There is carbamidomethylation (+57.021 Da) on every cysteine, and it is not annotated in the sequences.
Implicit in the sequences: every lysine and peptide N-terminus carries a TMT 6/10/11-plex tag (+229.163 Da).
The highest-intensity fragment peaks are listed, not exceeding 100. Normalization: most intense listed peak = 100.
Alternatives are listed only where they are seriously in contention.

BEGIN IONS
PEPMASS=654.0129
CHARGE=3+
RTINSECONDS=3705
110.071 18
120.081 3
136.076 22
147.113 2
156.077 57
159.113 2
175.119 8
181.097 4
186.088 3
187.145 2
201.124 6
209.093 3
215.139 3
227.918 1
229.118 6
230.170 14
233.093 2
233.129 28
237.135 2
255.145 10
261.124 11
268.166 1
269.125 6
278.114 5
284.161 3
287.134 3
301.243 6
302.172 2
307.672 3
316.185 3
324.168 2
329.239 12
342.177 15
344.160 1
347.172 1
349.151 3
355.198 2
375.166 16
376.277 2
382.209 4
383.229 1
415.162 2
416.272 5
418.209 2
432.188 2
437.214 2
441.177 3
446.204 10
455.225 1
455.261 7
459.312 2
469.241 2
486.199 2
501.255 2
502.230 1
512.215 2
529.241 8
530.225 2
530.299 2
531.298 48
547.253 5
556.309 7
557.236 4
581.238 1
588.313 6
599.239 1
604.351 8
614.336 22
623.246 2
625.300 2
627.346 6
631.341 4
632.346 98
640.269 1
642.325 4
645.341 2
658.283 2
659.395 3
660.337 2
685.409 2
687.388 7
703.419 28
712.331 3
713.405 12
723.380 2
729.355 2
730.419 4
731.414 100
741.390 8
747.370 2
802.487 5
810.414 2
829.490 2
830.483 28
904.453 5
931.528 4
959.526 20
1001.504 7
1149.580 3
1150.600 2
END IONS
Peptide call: VSDTVVEPYNATLSVH
ID confidence: 99%
Modifications: only the fixed ones
Formula: C84[13C]4H139N20[15N]O29
Theoretical neutral mass: 1959.0152 Da
Mass error: +0.8 ppm
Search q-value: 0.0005
Precursor neutral mass: 1959.017 Da
Termini: one end was not made by the enzyme
Identified fragments: 110.071 = imm(H) | 136.076 = imm(Y) | 156.077 = y1 | 186.088 = int(NA) | 187.145 = int(TL-CO) | 201.124 = int(TV) | 215.139 = int(TL) | 229.118 = int(VE) | 230.170 = tag ion | 233.129 = int(PY-CO) | 237.135 = y2-H2O | 255.145 = y2 | 261.124 = int(PY) | 269.125 = int(NAT-H2O) | 278.114 = int(YN) | 284.161 = int(TLS-H2O) | 287.134 = int(NAT) | 301.243 = a1 | 302.172 = int(TLS) | 324.168 = y3-H2O | 329.239 = b1 | 342.177 = y3 | 349.151 = int(YNA) | 375.166 = int(PYN) | 416.272 = b2 | 446.204 = int(PYNA) | 455.261 = y4 | 501.255 = y9++ | 531.298 = b3 | 547.253 = int(PYNAT) | 556.309 = y5 | 604.351 = a4 | 614.336 = b4-H2O | 627.346 = y6 | 632.346 = b4 | 660.337 = int(PYNATL) | 703.419 = a5 | 713.405 = b5-H2O | 723.380 = y7-H2O | 731.414 = b5 | 741.390 = y7 | 802.487 = a6 | 830.483 = b6 | 904.453 = y8 | 931.528 = a7 | 959.526 = b7 | 1001.504 = y9

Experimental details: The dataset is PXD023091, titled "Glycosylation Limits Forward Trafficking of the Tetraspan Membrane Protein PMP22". The material is from Homo sapiens. Proteins were cut into peptides with trypsin. The fragments were produced by HCD.